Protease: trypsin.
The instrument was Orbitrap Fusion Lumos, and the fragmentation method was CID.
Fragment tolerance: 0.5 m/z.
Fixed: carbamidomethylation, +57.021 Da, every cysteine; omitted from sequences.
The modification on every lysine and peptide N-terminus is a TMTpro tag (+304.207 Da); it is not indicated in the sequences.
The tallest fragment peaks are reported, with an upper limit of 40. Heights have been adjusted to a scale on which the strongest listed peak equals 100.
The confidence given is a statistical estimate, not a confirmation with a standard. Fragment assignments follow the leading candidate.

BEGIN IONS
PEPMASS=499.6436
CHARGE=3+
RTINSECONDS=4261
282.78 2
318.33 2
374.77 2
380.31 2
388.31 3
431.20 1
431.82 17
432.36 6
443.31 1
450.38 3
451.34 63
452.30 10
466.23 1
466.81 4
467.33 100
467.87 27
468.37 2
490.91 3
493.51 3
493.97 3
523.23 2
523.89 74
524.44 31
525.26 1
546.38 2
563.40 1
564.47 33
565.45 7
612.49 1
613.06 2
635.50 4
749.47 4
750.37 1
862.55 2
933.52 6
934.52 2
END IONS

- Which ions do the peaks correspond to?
  467.33 is b6^2; 523.89 is b7^2; 451.34 is y1; 564.47 is y2; 431.82 is b5^2; 452.30 is y1+i; 565.45 is y2+i; 933.52 is b6; 749.47 is b4; 635.50 is y3; 493.97 is precursor-H2O^3; 862.55 is b5; 934.52 is b6+i; 750.37 is b4+i

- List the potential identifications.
  ESVELALK
Confidence: high
Runners-up: none in contention

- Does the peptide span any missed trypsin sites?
  No missed sites.

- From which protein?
  17S U2 SnRNP complex component HTATSF1 (HTATSF1, O43719), residues 192 to 199.

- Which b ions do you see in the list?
  b4, b5, b6 and b7.